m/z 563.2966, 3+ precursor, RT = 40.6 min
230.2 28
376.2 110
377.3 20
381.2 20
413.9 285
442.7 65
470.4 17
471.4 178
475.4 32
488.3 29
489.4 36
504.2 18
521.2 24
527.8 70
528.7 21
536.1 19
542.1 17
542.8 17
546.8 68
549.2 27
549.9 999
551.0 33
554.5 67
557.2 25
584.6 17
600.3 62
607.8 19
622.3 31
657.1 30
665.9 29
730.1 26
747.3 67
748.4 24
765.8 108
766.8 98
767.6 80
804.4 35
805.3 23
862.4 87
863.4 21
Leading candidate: (tmt)-YGAPEDWELK(tmt) and a sodium ion in place of a proton (+21.982 Da), position not fixed by the fragments - 40%
Observed mass: 1686.868 Da
Ions assigned:
- 376.2: y1
- 489.4: y2
- 804.4: y4
- 521.2: b3
- 747.3: b5
- 442.7: b6^2
- 471.4: y5^2 or y2-H2O
- 377.3: y1 iso1
- 748.4: b5 iso1
- 805.3: y4 iso1

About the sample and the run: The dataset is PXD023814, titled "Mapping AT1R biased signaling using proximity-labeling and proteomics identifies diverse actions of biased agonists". The sample under study is from Homo sapiens. Sample details: material: cells (streptavidin-enriched proximity-labeled proteins); genotype: doxycycline-inducible AT1R-APEX overexpression; extract: biotin-streptavidin enrichment; method: TMT multiplexed labeling, Orbitrap. Digestion enzyme: trypsin. Dissociation method: CID. MS2 resolution: low (0.5 m/z tolerance).